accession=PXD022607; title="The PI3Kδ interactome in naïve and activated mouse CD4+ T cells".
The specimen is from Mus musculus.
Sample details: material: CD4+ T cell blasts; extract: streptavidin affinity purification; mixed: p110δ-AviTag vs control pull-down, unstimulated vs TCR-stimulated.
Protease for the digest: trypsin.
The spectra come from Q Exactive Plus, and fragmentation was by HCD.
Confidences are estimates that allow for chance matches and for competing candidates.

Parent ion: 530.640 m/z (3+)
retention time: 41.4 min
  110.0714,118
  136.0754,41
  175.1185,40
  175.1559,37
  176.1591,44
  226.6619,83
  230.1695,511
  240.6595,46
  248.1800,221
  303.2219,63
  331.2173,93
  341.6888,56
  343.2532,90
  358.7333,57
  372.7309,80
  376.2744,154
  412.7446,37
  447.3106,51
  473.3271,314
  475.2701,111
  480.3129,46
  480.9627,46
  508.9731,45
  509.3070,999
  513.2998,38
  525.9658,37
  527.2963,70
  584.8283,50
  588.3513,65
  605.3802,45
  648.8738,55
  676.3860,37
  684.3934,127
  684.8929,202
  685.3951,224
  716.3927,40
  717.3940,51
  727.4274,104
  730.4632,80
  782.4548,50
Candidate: (tmt)-TSGLRPM(ox)EPK(tmt)
Confidence in the match: 99%
Alternatives: none found
Mods: a TMT 6/10/11-plex tag on the N-terminus, oxidation on M7 and a TMT 6/10/11-plex tag on K10
Intensity explained: 55%
From protein: Glycylpeptide N-tetradecanoyltransferase 2 (Nmt2, O70311)
Precursor neutral mass: 1588.898 Da
What each peak is:
parent-CH4SO(3+): 509.3070
tag ion: 230.1695
y2: 473.3271
y1: 376.2744
b3: 475.2701
b5-NH3: 727.4274
b1: 331.2173
b5(2+): 372.7309
b4: 588.3513
a1: 303.2219
y5-CH4SO: 782.4548
b6-NH3(2+): 412.7446